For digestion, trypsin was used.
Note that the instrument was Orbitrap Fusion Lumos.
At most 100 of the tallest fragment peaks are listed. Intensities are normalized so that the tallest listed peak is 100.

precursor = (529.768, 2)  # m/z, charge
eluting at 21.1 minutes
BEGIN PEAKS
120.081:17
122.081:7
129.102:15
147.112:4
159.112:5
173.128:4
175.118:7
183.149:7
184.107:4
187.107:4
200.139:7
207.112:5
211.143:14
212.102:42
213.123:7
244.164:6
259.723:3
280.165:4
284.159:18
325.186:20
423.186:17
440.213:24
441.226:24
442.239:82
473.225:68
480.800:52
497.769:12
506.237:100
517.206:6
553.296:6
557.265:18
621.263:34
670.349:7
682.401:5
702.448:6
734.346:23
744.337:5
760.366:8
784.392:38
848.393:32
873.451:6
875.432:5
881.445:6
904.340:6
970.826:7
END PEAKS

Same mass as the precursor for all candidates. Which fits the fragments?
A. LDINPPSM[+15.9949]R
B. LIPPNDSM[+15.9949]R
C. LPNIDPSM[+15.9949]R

Chosen: C (LPNIDPSM[+15.9949]R).

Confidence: 99%
Fragment annotation: 175.118 [y1], 183.149 [a2], 211.143 [b2], 325.186 [b3], 440.213 [internal PNID], 441.226 [y8-CH4SO 2+], 442.239 [y4-CH4SO], 473.225 [y8 2+], 497.769 [prec-CH4SO 2+], 506.237 [y4], 553.296 [b5], 557.265 [y5-CH4SO], 621.263 [y5], 670.349 [y6-CH4SO], 734.346 [y6], 784.392 [y7-CH4SO], 848.393 [y7], 881.445 [y8-CH4SO]